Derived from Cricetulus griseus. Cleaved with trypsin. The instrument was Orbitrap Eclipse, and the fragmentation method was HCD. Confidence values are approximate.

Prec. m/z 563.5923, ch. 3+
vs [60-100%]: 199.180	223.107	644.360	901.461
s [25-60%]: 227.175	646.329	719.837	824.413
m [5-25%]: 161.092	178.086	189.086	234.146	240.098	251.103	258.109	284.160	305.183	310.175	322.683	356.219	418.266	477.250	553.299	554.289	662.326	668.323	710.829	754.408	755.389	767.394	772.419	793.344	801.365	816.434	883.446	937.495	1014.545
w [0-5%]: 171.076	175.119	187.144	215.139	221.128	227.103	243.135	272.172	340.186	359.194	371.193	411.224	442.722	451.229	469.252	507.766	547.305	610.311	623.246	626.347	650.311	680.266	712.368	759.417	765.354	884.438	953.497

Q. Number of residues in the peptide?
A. A total of 15 residues.

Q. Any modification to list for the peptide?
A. No, none.

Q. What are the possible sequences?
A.
1. SYDSEGPHGLPYNPR [99%]

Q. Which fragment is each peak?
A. 175.119 is y1 +R | 272.172 is y2 +P | 646.329 is y5 +PYN | 759.417 is y6 +L | 816.434 is y7 +G | 953.497 is y8 +H | 477.250 is y8²⁺ | 554.289 is y10²⁺ +GP | 662.326 is y12²⁺ +SE | 719.837 is y13²⁺ +D | 801.365 is y14²⁺ +Y | 251.103 is b2 +SY | 710.829 is y13-H2O²⁺ | 223.107 is a2

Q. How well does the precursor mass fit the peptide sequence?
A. Theory gives m/z 563.5936; the error is then -2.4 ppm.